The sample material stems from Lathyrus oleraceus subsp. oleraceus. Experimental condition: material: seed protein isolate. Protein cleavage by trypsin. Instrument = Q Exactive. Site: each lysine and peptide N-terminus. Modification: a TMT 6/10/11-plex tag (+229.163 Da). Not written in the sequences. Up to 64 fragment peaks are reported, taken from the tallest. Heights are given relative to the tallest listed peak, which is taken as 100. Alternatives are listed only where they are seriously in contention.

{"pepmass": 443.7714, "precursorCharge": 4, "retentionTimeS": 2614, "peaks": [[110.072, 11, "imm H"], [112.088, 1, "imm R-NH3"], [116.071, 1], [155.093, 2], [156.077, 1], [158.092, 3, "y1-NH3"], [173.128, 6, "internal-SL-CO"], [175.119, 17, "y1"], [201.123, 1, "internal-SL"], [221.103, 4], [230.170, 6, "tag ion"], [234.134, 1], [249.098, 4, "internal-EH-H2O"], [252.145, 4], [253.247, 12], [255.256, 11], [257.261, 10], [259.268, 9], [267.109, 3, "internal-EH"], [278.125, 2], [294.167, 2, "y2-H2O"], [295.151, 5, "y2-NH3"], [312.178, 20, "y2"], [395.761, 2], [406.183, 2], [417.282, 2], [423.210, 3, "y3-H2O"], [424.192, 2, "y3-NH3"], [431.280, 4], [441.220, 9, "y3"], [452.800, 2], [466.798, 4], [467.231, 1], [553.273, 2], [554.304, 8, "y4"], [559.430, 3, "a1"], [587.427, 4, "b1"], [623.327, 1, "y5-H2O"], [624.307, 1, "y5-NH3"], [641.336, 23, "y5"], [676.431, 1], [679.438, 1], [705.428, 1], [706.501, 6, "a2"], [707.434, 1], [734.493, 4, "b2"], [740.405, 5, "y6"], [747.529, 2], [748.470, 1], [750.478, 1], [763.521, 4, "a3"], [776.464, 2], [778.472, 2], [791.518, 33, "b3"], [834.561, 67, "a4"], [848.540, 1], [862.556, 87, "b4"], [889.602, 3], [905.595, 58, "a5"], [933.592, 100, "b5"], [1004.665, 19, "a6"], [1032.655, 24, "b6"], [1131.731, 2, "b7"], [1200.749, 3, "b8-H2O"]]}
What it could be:
#1 KFGAAVVSLEHR	0.99
Modified residues: only the fixed ones; Molecular formula: C75[13C]8H136N20[15N]2O20; Mass error: +3.1 ppm; Share of listed intensity explained: 85%; Cleavages seen: 11 of 11; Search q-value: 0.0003; Precursor neutral mass: 1771.056 Da; Order not shown by the fragments: none